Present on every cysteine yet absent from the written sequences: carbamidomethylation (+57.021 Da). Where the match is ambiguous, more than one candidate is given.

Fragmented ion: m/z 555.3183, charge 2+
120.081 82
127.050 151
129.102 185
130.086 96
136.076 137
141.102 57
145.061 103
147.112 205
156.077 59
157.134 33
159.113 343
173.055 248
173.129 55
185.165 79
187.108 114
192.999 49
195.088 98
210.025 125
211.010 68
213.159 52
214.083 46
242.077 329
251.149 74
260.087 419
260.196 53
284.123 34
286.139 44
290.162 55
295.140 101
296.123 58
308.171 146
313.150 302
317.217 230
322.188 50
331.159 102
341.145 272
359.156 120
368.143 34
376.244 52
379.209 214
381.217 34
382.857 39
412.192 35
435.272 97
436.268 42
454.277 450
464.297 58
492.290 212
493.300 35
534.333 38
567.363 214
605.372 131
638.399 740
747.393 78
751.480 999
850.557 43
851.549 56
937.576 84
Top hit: GDSVIAIHGIK, probability 0.99
Modified residues: none
Elemental formula: C49H84N14O15
Calculated mass: 1108.6241 Da
Intensity explained: 74%
Cleavages seen: 9 of 10
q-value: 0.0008
Measured neutral mass: 1108.622 Da
Order taken from the database: G1-D2
Peak assignments:
- y1-H2O, 129.10
- y1-NH3, 130.09
- a2, 145.06
- y1, 147.11
- int(SV-CO), 159.11
- b2, 173.06
- int(VI-CO), 185.17
- int(SV), 187.11
- int(HG), 195.09
- int(VI), 213.16
- b3-H2O, 242.08
- int(IH), 251.15
- b3, 260.09
- y2, 260.20
- int(IHG), 308.17
- y3, 317.22
- int(AIH), 322.19
- a4, 331.16
- b4-H2O, 341.15
- b4, 359.16
- y7^2, 376.24
- int(AIHG), 379.21
- int(IAIH), 435.27
- y4-H2O, 436.27
- y4, 454.28
- y5, 567.36
- y6, 638.40
- y7, 751.48
- y8, 850.56
- y9, 937.58

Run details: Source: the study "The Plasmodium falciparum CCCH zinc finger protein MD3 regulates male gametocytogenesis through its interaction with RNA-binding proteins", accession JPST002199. The sample: organism: Plasmodium falciparum. Digestion protease: trypsin. Ion dissociation was performed by HCD.